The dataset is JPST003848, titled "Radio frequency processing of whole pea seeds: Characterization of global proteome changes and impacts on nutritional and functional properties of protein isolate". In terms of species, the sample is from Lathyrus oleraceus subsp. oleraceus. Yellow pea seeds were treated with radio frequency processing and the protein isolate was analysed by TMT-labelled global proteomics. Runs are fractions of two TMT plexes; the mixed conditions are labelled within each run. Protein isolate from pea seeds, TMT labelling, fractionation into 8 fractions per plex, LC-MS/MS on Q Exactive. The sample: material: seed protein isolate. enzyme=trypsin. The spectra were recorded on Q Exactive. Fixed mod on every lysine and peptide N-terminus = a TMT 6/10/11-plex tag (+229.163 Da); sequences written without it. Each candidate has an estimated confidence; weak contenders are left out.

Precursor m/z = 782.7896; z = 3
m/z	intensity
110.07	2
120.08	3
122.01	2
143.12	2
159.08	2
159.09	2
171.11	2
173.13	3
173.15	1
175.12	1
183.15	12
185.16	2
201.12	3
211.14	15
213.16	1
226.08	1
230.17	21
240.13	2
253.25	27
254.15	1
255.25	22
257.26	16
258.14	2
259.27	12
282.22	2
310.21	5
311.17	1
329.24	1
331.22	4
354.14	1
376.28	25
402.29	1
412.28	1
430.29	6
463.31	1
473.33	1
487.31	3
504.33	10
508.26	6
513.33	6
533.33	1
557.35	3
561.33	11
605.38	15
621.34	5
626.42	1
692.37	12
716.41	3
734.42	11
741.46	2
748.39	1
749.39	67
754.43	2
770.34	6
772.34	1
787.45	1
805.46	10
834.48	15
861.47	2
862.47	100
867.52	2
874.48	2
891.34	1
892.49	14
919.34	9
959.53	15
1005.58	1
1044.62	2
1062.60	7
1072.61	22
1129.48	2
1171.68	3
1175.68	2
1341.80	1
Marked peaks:
* 376.28 = y1 +K
* 504.33 = y2 +Q
* 605.38 = y3 +T
* 734.42 = y4 +E
* 805.46 = y5 +A
* 892.49 = y6 +S
* 1005.58 = y7 +I
* 1062.60 = y8 +G
* 1175.68 = y9 +L
* 331.22 = b1 +T
* 430.29 = b2 +V
* 561.33 = b3 +M
* 692.37 = b4 +M
* 749.39 = b5 +G
* 862.47 = b6 +L
* 959.53 = b7 +P
* 1072.61 = b8 +L
* 1171.68 = b9 +V
* 1341.80 = b11 +LG
* 487.31 = y2-NH3
* 716.41 = y4-H2O
* 787.45 = y5-H2O
* 874.48 = y6-H2O
* 412.28 = b2-H2O
* 402.29 = a2
* 533.33 = a3
* 834.48 = a6
* 1044.62 = a8
* 143.12 = int GL-CO
* 159.08 = int SA
* 171.11 = int GL
* 173.13 = int IS-CO
* 183.15 = int LP-CO
* 185.16 = int LV-CO
* 201.12 = int IS
* 211.14 = int LP
* 213.16 = int LV
* 240.13 = int GIS-H2O
* 258.14 = int GIS
* 310.21 = int PLV
* 230.17 = intact tag
Candidate: TVMMGLPLVLGISAETQK
Probability: 0.99
Theoretical neutral mass: 2345.3468 Da
Mass error: +0.1 ppm
Cleavages seen: 17 of 17
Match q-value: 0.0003
Protein: Seipin-1 (KIW84_033424, A0A9D4XY14)
Location: 230-247
Precursor neutral mass: 2345.347 Da
Order not shown by the fragments: none